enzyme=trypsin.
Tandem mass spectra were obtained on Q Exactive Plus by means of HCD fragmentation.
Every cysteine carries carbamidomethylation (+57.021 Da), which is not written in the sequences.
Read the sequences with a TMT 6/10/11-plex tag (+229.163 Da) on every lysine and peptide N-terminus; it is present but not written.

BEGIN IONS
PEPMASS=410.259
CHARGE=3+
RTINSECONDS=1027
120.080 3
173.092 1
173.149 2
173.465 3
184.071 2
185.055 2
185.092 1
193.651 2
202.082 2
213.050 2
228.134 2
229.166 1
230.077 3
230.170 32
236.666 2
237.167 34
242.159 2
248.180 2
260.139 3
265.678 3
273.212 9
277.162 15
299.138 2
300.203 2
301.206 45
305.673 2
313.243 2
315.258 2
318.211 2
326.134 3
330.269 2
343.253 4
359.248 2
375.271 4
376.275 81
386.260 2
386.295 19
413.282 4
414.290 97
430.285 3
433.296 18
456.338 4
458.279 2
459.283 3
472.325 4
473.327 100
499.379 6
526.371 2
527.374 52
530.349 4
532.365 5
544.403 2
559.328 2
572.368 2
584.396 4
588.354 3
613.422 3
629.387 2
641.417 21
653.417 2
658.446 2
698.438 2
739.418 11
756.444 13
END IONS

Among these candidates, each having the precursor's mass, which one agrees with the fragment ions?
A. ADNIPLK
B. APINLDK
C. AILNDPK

C - AILNDPK. The b and y ion matches total 2 for A, 2 for B and 9 for C.

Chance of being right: 0.99
Annotated peaks: 202.082 -> ND-28 internal | 228.134 -> LN internal | 230.077 -> ND internal | 230.170 -> whole tag | 237.167 -> y_2^2 | 273.212 -> a_1 | 301.206 -> b_1 | 359.248 -> y_1-17 | 376.275 -> y_1 | 386.295 -> a_2 | 414.290 -> b_2 | 473.327 -> y_2 | 499.379 -> a_3 | 527.374 -> b_3 | 588.354 -> y_3 | 613.422 -> a_4 | 641.417 -> b_4 | 739.418 -> b_5-17 | 756.444 -> b_5